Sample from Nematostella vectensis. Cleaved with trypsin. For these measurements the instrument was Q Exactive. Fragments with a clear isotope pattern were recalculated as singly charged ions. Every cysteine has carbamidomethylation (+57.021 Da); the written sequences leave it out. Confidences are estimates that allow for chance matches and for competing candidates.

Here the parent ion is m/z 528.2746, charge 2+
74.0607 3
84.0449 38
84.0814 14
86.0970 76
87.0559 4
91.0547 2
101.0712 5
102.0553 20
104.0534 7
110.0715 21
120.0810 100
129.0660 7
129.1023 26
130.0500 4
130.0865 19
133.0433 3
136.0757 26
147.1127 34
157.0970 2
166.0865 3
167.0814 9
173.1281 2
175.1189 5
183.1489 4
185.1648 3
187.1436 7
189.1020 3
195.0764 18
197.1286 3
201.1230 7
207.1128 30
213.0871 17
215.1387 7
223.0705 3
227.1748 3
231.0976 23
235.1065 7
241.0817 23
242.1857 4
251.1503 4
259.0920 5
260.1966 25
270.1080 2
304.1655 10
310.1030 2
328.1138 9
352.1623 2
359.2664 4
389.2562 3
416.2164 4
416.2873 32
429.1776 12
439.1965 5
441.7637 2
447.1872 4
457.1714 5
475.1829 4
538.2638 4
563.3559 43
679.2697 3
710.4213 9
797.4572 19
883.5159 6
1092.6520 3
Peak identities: 147.1127 (y1), 260.1966 (y2), 359.2664 (y3), 416.2873 (y4), 563.3559 (y5), 710.4213 (y6), 797.4572 (y7), 259.0920 (b2), 129.1023 (y1-H2O), 130.0865 (y1-NH3), 242.1857 (y2-H2O), 241.0817 (b2-H2O), 328.1138 (b3-H2O), 475.1829 (b4-H2O), 679.2697 (b6-H2O), 102.0553 (a1), 231.0976 (a2), 157.0970 (internal GV), 207.1128 (internal SF-CO), 235.1065 (internal SF), 304.1655 (internal FGV), 439.1965 (internal SFFG), 84.0449 (imm E-H2O), 84.0814 (imm K-NH3), 86.0970 (imm L/I), 120.0810 (imm F)
Putative peptide: EESFFGVIK
Conf.: high
Next best: nothing close
Formula: C50H74N10O15
Theoretical neutral mass: 1054.5335 Da
Error: +1.1 ppm
Backbone bonds with an ion: 7 of 8
Protein match: Spectrin beta chain (NEMVEDRAFT_v1g165235, A7S1C0)
Position in protein: 1944-1952
Order taken from the database: none